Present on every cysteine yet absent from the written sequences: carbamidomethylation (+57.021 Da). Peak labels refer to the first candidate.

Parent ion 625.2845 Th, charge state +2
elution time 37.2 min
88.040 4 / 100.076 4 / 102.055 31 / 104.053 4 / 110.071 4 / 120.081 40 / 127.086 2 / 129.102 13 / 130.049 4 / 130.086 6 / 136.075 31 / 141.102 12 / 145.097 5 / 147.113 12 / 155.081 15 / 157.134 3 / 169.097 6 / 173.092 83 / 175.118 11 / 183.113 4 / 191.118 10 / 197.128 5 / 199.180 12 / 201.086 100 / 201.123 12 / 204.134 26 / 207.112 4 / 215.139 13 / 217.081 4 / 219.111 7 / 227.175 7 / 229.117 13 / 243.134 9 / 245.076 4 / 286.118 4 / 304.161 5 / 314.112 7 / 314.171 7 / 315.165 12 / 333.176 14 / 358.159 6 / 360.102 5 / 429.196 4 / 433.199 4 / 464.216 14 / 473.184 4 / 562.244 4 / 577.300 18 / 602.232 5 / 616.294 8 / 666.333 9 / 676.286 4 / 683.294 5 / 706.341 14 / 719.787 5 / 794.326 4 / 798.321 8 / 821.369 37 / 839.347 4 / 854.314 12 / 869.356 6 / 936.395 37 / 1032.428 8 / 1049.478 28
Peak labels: 147.11 (y1 +K); 204.13 (y2 +G); 333.18 (y3 +E); 464.22 (y4 +M); 577.30 (y5 +L); 706.34 (y6 +E); 821.37 (y7 +N(deam)); 936.40 (y8 +D); 1049.48 (y9 +L); 201.09 (b2 +AE); 314.17 (b3 +L); 429.20 (b4 +D); 129.10 (y1-H2O); 130.09 (y1-NH3); 315.17 (y3-H2O); 173.09 (a2); 201.12 (internal LD-CO); 215.14 (internal EL-CO); 217.08 (internal N(deam)E-CO); 229.12 (internal LD); 243.13 (internal EL); 245.08 (internal N(deam)E); 358.16 (internal ELD); 360.10 (internal DN(deam)E); 473.18 (internal ELDN(deam)); 88.04 (immonium D); 102.06 (immonium E); 104.05 (immonium M)
Interpretation: AELDN(deam)ELMEGK
Certainty: near certain, 99%
Mods: deamidation on N5 | Elemental formula: C51H84N12O22S | Monoisotopic mass: 1248.5544 Da | Precursor mass error: +0.1 ppm | Matched intensity: 65% | Protein: Serine/threonine-protein kinase PRP4 homolog (PRP4K, Q13523) | Species: Homo sapiens | Precursor neutral mass: 1248.554 Da | Residues whose order the peaks leave open: A1-E2
Apparently also in the isolation window: FAYADYEESR (2+, m/z 625.77): 175.12 (y1); 219.11 (b2); 683.29 (y5); 798.32 (y6); 869.36 (y7); 1032.43 (y8)

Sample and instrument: Biological source: Homo sapiens. The sample: strain: K562; treatment: none (nuclear proteome); extract: nuclear extract, FASP digest; method: label-free, SAX fractionation; fraction: SAX pH 3. Digestion of the proteins employed trypsin. Ion dissociation was performed by HCD.